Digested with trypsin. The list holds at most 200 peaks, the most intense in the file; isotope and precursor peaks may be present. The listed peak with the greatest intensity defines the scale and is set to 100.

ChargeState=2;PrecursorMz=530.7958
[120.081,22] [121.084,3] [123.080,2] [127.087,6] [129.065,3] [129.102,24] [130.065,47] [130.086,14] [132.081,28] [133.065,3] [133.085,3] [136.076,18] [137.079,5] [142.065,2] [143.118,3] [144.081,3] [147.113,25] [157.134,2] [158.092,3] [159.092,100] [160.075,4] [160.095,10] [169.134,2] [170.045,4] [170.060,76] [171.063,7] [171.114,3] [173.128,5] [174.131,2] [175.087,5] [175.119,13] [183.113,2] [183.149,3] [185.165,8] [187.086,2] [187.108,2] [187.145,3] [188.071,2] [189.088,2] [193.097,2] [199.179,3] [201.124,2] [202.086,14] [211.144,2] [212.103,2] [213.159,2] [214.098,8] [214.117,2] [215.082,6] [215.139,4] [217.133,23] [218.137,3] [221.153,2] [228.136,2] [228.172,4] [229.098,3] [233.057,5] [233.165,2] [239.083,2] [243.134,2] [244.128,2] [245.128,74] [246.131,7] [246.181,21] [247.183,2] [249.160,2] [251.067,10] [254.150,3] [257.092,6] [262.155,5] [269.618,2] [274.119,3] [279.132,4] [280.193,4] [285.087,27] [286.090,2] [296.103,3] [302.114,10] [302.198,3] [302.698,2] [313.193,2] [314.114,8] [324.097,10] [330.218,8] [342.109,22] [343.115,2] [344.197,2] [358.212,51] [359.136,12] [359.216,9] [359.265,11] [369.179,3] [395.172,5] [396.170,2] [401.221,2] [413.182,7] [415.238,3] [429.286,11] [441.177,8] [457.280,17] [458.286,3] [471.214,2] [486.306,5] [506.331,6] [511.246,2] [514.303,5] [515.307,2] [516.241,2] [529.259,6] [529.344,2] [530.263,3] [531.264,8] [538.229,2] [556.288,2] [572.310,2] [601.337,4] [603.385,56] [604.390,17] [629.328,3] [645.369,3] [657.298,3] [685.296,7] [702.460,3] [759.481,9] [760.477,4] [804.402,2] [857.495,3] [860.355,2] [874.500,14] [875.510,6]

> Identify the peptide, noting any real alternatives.
WDGVPFIVK (0.99)

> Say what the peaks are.
120.081: imm(F) | 121.084: imm(F) isotope | 129.102: y1-H2O | 130.086: y1-NH3 | 147.113: y1 | 159.092: imm(W) | 160.095: imm(W) isotope | 228.172: y2-H2O | 246.181: y2 | 247.183: y2 isotope | 254.150: internal GVP | 274.119: a2 | 302.114: b2 | 302.198: y5^2 | 302.698: y5^2 isotope | 344.197: internal VPF | 358.212: internal PFI | 359.136: b3 | 359.216: internal PFI isotope | 359.265: y3 | 369.179: internal DGVP | 401.221: internal GVPF | 457.280: internal VPFI | 458.286: internal VPFI isotope | 506.331: y4 | 603.385: y5 | 604.390: y5 isotope | 702.460: y6 | 759.481: y7 | 874.500: y8 | 875.510: y8 isotope

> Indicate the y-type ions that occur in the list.
y1, y2, y3, y4, y5, y6, y7 and y8.

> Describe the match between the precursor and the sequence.
Theoretical m/z = 530.7949, thus error = +1.6 ppm.

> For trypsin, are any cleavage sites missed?
There are none.

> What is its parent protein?
Glucose-6-phosphate 1-dehydrogenase (PTSG_02253, F2U1N2, Salpingoeca rosetta), residues 263 to 271.